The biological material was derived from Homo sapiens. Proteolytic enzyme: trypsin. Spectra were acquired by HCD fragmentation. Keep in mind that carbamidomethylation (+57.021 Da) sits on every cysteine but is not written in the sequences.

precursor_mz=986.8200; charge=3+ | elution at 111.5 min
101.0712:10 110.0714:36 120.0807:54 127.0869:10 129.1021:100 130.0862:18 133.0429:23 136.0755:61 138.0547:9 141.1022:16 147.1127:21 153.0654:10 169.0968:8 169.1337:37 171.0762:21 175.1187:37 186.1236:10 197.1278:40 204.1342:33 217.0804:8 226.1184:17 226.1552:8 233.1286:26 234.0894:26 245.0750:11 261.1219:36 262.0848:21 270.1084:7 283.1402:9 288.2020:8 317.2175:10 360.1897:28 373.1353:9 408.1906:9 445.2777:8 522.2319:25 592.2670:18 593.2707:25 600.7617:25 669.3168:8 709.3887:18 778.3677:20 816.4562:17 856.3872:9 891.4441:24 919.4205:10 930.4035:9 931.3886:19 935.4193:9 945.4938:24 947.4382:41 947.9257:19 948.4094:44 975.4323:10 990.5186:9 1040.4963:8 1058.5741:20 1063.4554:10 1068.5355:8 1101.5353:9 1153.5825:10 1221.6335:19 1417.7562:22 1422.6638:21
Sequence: CTTDENKVPYFNAPVYLENKEQIGK at M+1
ID confidence: high, 90%
Competing matches: nothing close
Modifications: only the fixed ones
Elemental formula: C131H201N33O43S
Theoretical neutral mass: 2956.4277 Da
Share of listed intensity explained: 52%
Backbone bonds with an ion: 11 of 24
From protein: H/ACA ribonucleoprotein complex subunit 1 (GAR1, Q9NY12)
Position in protein: 88-112
Precursor neutral mass: 2957.438 Da (M+1 peak)
Peak assignments:
Imm-Q	101.0712
Imm-F	120.0807
y1-H2O	129.1021
y1-NH3	130.0862
a1	133.0429
Imm-Y	136.0755
y1	147.1127
y2-H2O	186.1236
y2	204.1342
a2	234.0894
b2	262.0848
internal-NAP	283.1402
y3	317.2175
internal-VPY	360.1897
internal-PYF	408.1906
y4	445.2777
internal-PYFN	522.2319
internal-PYFNA	593.2707
y12++	709.3887
y7	816.4562
b8-H2O	930.4035
b8-NH3	931.3886
y8	945.4938
b8	948.4094
y9	1058.5741
y10	1221.6335
y12	1417.7562